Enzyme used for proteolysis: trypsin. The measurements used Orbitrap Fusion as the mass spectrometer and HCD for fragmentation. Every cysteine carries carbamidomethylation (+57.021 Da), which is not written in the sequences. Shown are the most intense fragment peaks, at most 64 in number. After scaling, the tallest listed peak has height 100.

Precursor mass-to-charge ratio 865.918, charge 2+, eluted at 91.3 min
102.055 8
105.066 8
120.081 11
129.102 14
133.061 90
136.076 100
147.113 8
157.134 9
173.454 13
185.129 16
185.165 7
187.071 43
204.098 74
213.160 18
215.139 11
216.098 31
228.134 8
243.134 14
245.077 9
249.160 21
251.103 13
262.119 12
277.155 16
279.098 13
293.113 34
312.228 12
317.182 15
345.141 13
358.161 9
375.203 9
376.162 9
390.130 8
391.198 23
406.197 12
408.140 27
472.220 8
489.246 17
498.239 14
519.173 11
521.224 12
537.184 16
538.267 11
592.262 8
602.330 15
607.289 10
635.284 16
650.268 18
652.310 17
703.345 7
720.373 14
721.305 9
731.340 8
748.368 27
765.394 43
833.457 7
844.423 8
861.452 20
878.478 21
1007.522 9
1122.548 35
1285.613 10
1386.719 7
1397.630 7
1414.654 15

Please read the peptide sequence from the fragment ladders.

The precursor ion at m/z 865.918 carries charge 2+, so its neutral mass is 1729.821 Da.

From the C-terminus, the y series, with water plus one proton (19.018) as its origin:
y1 133.061: +114.043 = N
y2 204.098: +71.037 = A
y3 317.182: +113.084 = L/I
Subtract the last y ion from the whole peptide (MH+): 1413.65 = a stretch of undetermined residues

For the b series, read from the N-terminus and start from a proton (1.007):
b2 277.155: +276.148 = a gap consistent with L/I + Y
b3 391.198: +114.043 = N
b4 538.267: +147.069 = F
b5 652.310: +114.043 = N
b6 765.394: +113.084 = L/I
b7 878.478: +113.084 = L/I
b8 1007.522: +129.044 = E
b9 1122.548: +115.026 = D
b10 1285.613: +163.065 = Y
b11 1414.654: +129.041 = E
Last b ion to whole peptide (MH+, less water): 298.16 = a stretch of undetermined residues

These steps get as far as [276.148]NFNLLEDYELAN, leaving the gaps open. Mass does not tell L from I, so L stands for either.

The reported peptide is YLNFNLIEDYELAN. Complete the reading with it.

276.148: YL, 276.147 by calculation
Whole peptide: calculated 1729.820 Da, measured 1729.821.

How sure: very high, 99%
Labelled peaks: 133.061 [y1], 204.098 [y2], 317.182 [y3], 277.155 [b2], 391.198 [b3], 538.267 [b4], 652.310 [b5], 765.394 [b6], 878.478 [b7], 1007.522 [b8], 1122.548 [b9], 1285.613 [b10], 1414.654 [b11], 187.071 [y2-NH3], 592.262 [y5-NH3], 635.284 [b5-NH3], 748.368 [b6-NH3], 861.452 [b7-NH3], 1397.630 [b11-NH3], 249.160 [a2], 157.134 [internal LA-CO], 185.129 [internal LA], 215.139 [internal IE-CO], 228.134 [internal LN], 243.134 [internal IE], 245.077 [internal ED], 251.103 [internal DY-CO], 262.119 [internal NF], 279.098 [internal DY], 293.113 [internal YE], 358.161 [internal IED], 375.203 [internal LNF], 376.162 [internal NFN], 390.130 [internal EDY-H2O], 406.197 [internal YEL], 408.140 [internal EDY], 489.246 [internal LNFN], 521.224 [internal IEDY], 537.184 [internal EDYE], 102.055 [E immonium], 120.081 [F immonium], 136.076 [Y immonium]